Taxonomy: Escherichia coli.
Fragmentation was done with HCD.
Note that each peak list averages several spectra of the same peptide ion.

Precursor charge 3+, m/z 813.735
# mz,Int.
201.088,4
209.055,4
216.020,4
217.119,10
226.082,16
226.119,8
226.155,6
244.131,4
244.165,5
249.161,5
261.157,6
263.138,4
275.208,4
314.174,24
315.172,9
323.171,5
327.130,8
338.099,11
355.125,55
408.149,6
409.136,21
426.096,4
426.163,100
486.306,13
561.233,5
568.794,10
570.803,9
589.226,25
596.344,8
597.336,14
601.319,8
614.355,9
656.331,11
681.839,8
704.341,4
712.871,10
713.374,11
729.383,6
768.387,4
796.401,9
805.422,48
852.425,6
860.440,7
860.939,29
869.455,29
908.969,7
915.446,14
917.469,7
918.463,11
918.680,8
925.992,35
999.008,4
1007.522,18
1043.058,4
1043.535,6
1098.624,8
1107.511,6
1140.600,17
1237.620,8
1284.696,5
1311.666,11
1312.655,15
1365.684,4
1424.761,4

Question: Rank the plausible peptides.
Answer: E[Glu->pyro-Glu]NEAYLQGQLGNPKGEDQPNKK - 99%

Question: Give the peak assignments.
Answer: internal-EA (201.088), b2-NH3 (209.055), b2 (226.082), internal-QP (226.119), internal-PK (226.155), y2 (275.208), internal-KGE (315.172), a3 (327.130), b3-NH3 (338.099), b3 (355.125), b4-H2O (408.149), b4-NH3 (409.136), b4 (426.163), y4 (486.306), a5 (561.233), y10++ (570.803), b5 (589.226), y5-NH3 (597.336), y5 (614.355), y12++ (656.331), y13++ (712.871), y13++ isotope (713.374), y6 (729.383), y14-NH3++ (768.387), y15-H2O++ (796.401), y15++ (805.422), y16-H2O++ (860.440), y16-NH3++ (860.939), y16++ (869.455), y8 (915.446), y17-NH3++ (917.469), y17++ (925.992), y18-NH3++ (999.008), y18++ (1007.522), y19++ (1043.058), y9 (1043.535), y10 (1140.600), y11-NH3 (1237.620), y12 (1311.666), y12 isotope (1312.655), y13 (1424.761)

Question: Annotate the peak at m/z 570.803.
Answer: Ion y10++ is the peak at m/z 570.803: the last 10 residues (PKGEDQPNKK), charge 2+.

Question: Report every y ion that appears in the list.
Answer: y2, y4, y5, y6, y8, y9, y10, y12, y13, y15, y16, y17, y18 and y19.